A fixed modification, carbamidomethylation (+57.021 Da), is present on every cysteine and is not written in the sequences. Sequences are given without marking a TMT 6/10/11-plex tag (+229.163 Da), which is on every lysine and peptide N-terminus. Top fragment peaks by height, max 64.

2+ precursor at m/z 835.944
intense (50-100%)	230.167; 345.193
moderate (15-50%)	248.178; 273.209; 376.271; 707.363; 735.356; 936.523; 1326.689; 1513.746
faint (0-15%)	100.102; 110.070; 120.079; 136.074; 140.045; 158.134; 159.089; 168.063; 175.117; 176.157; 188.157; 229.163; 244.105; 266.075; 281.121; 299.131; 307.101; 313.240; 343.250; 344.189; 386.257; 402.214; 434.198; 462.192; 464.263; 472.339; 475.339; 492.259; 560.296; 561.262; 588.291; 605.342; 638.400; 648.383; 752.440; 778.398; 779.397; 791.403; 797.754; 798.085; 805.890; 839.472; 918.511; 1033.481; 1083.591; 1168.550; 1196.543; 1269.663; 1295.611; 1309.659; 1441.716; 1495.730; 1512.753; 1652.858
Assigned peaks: 376.271 = y1 +K; 475.339 = y2 +V; 638.400 = y3 +Y; 752.440 = y4 +N; 839.472 = y5 +S; 936.523 = y6 +P; 1083.591 = y7 +F; 1269.663 = y8 +W; 1326.689 = y9 +G; 345.193 = b1 +N(deam); 402.214 = b2 +G; 588.291 = b3 +W; 735.356 = b4 +F; 1033.481 = b7 +PSN; 1196.543 = b8 +Y; 1295.611 = b9 +V; 918.511 = y6-H2O; 1309.659 = y9-NH3; 560.296 = a3; 707.363 = a4; 1168.550 = a8; 244.105 = GW internal; 281.121 = PSN-H2O internal; 299.131 = PSN internal; 462.192 = PSNY internal; 561.262 = PSNYV internal; 120.079 = Imm-F; 136.074 = Imm-Y; 159.089 = Imm-W; 230.167 = intact tag
Suggested sequence: N(deam)GWFPSNYVK (confidence 0.99)
Formula: C74[13C]8H117N15[15N]2O20; Calculated mass: 1669.8870 Da; Organism: Nematostella vectensis

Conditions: Taxonomy: Nematostella vectensis. Experimental condition: material: decellularized mesoglea (extracellular matrix). Digested with trypsin. Measurements were performed with Q Exactive as the instrument.